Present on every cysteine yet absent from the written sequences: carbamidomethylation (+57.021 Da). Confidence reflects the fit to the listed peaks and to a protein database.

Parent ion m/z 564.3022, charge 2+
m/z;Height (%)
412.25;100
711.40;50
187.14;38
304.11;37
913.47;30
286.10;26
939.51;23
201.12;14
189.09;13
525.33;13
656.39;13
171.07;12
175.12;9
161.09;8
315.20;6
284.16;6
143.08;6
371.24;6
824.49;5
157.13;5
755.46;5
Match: STDLGELPPAK, high
Molecular formula: C49H82N12O18
Theoretical neutral mass: 1126.5870 Da
Precursor mass error: +2.5 ppm
Share of listed intensity explained: 72%
Bonds covered: 6 of 10
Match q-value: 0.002
Observed mass: 1126.590 Da
Residues the ladder does not order: S1-T2, G5-E6, P9-K11
Matched peaks:
161.09,a2
171.07,b2-H2O
189.09,b2
201.12,y2-NH3
286.10,b3-H2O
304.11,b3
315.20,y3
412.25,y4
525.33,y5
711.40,y7
824.49,y8
939.51,y9

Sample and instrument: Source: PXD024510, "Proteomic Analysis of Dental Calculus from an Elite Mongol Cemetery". Dental calculus demineralised and proteins extracted by SP3 modified for calculus, trypsin digestion; nanoLC on C18 HSS T3 column, Q Exactive or Q Exactive HF, data-dependent top-12 HCD. The sample: organism: Homo sapiens; material: dental calculus (archaeological); extract: SP3 protein extraction, trypsin digest. Digest: trypsin.